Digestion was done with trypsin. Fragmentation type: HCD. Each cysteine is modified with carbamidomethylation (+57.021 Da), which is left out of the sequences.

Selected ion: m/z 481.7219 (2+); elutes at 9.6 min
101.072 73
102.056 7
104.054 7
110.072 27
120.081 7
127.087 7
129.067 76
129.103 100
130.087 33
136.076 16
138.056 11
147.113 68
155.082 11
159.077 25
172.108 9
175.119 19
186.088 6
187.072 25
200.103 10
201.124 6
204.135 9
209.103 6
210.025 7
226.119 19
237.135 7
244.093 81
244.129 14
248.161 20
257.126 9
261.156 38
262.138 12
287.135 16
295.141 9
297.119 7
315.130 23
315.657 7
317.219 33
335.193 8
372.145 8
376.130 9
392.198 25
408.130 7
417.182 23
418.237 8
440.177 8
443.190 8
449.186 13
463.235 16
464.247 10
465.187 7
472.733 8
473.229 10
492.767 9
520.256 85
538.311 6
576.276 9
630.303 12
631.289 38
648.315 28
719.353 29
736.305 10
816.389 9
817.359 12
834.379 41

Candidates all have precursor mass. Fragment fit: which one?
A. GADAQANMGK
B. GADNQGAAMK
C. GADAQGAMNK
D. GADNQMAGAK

Answer: C

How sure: high, 99%
Annotated peaks:
mz,ion
147.113,y1
261.156,y2
392.198,y3
463.235,y4
520.256,y5
648.315,y6
719.353,y7
834.379,y8
129.067,b2
244.093,b3
315.130,b4
443.190,b5
129.103,y1-H2O
130.087,y1-NH3
244.129,y2-NH3
631.289,y6-NH3
817.359,y8-NH3
297.119,b4-H2O
101.072,a2
287.135,a4
159.077,int(AD-CO)
172.108,int(AQ-CO)
186.088,int(QG)
187.072,int(AD)
200.103,int(AQ)
257.126,int(AQG)
104.054,imm M